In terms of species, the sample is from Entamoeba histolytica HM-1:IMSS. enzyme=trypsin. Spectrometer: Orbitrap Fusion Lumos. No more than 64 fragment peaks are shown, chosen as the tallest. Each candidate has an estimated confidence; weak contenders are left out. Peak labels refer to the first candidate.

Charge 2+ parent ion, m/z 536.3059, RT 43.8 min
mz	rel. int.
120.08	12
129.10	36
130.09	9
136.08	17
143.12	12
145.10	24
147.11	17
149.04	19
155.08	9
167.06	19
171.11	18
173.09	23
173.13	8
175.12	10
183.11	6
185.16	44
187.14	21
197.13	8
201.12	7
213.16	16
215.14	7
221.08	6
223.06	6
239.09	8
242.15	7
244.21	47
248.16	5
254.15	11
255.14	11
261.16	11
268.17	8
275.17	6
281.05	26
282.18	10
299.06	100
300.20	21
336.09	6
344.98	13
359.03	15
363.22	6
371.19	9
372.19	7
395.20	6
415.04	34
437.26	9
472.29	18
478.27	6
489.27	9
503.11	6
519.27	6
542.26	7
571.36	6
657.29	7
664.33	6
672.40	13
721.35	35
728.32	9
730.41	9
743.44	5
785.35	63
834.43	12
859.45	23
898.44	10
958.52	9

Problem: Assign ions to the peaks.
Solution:
- y1-H2O, 129.10
- y1-NH3, 130.09
- y1, 147.11
- a2, 185.16
- b2, 213.16
- y2, 261.16
- y3-H2O, 372.19
- y4, 489.27
- y6, 730.41
- y7, 859.45
- y8, 958.52

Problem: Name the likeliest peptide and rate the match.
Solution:
* IVELQVENK [99%]
Probably co-isolated: ATIGADFM[+15.9949]TK [z=2] - b2 173.09, y2 248.16, y3 395.20, y4 542.26, y5 657.29, y6 728.32, y7 785.35, y8 898.44